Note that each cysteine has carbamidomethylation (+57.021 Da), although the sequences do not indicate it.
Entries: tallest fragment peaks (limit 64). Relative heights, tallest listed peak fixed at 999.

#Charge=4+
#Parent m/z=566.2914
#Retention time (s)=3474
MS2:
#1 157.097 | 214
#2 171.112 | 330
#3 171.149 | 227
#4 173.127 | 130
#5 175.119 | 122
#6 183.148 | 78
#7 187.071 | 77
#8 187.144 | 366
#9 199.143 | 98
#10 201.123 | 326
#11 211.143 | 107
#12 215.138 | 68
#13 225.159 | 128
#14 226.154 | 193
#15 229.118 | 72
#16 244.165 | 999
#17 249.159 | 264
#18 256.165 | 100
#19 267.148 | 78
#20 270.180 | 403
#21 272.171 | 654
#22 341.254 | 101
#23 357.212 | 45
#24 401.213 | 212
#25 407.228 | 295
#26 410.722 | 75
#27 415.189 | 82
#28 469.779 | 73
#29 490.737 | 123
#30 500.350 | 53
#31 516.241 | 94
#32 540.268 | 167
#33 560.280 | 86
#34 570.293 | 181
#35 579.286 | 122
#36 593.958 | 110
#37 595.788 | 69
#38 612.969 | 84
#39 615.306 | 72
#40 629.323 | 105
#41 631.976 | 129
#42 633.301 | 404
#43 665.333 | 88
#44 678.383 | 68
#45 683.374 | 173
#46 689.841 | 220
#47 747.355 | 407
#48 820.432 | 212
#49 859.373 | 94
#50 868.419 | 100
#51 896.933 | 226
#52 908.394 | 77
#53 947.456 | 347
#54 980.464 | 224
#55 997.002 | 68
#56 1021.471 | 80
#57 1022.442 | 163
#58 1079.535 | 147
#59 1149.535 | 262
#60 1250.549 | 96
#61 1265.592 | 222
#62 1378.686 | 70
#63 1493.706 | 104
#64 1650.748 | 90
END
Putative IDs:
- LGVVTGK(gg)DLGEVCHLYYPK | 0.90
Modifications: a diglycine remnant of ubiquitin on K7 | Molecular formula: C102H160N26O30S | Calculated mass: 2261.1514 Da | Mass error: -6.6 ppm | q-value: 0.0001 | Species: Mus musculus | Order taken from the database: L1-G2, G10-E11, P18-K19
Fragment matches: [(244.165, "y2"), (747.355, "y12^2+"), (633.301, "y10^2+"), (270.180, "b3"), (947.456, "y15^2+"), (171.112, "b2"), (201.123, "internal VT"), (407.228, "y3"), (171.149, "internal VV-CO"), (896.933, "y14^2+"), (980.464, "y7"), (1265.592, "y10"), (689.841, "y11^2+"), (157.097, "internal GV"), (401.213, "internal TGK(gg)"), (820.432, "y6"), (226.154, "y2-H2O"), (570.293, "y4"), (683.374, "y5"), (540.268, "y8^2+"), (1079.535, "y8"), (173.127, "internal VT-CO"), (631.976, "y15^3+"), (490.737, "y7^2+"), (579.286, "y13^3+"), (1493.706, "y12"), (256.165, "internal GVV"), (868.419, "y13^2+"), (199.143, "internal VV"), (516.241, "internal TGK(gg)D"), (187.071, "internal GE"), (410.722, "y6^2+"), (229.118, "internal DL"), (1378.686, "y11"), (595.788, "y9-H2O^2+"), (997.002, "y16^2+"), (357.212, "internal GVVT")]

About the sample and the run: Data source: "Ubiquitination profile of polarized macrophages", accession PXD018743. The sample material stems from Mus musculus. Conditions of this sample: material: macrophages; treatment: interleukin-4; extract: K-ε-GG ubiquitin remnant peptide enrichment. Protease: trypsin. MS/MS on Q Exactive, fragmentation by HCD.